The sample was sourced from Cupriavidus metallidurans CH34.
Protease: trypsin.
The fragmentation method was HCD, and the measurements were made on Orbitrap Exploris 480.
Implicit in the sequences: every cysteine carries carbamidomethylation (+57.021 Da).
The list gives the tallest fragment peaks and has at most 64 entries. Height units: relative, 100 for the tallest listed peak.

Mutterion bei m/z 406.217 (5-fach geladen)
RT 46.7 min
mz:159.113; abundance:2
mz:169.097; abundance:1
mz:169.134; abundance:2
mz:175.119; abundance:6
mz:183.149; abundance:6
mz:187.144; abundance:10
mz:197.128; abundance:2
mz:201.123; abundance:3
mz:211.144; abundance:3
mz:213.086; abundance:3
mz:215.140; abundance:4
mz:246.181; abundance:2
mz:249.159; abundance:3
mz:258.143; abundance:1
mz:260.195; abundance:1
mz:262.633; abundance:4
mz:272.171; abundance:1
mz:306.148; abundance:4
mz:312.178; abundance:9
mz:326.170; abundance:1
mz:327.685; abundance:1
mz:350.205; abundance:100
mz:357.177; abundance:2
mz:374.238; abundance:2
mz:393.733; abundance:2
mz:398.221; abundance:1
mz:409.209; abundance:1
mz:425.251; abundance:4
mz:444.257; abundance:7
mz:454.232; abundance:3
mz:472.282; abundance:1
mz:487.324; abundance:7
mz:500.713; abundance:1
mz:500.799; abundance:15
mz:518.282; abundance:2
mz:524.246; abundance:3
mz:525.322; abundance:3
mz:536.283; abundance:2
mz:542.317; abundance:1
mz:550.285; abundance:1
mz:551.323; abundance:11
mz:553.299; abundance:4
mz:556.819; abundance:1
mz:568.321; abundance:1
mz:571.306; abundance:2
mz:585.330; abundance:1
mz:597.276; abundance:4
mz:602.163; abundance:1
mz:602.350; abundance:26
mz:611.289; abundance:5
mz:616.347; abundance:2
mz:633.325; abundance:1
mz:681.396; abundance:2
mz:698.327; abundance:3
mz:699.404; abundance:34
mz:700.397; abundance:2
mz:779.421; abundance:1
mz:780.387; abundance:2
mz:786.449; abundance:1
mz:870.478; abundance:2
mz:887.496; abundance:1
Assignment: GAKPAVFLHGGPGGGISPDHR 90%
Formula: C90H139N29O25; Calculated monoisotopic mass: 2026.0497 Da; Cleavages seen: 5 of 20; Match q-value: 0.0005; From protein: Proline iminopeptidase (Rmet_4027, Q1LG31); Taxon: Cupriavidus metallidurans; Measured neutral mass: 2026.049 Da
Assigned peaks:
169.097  b4-17^2+
175.119  y1
262.633  y4^2+
306.148  y5^2+
312.178  y2
327.685  b7-17^2+
425.251  b5
611.289  y5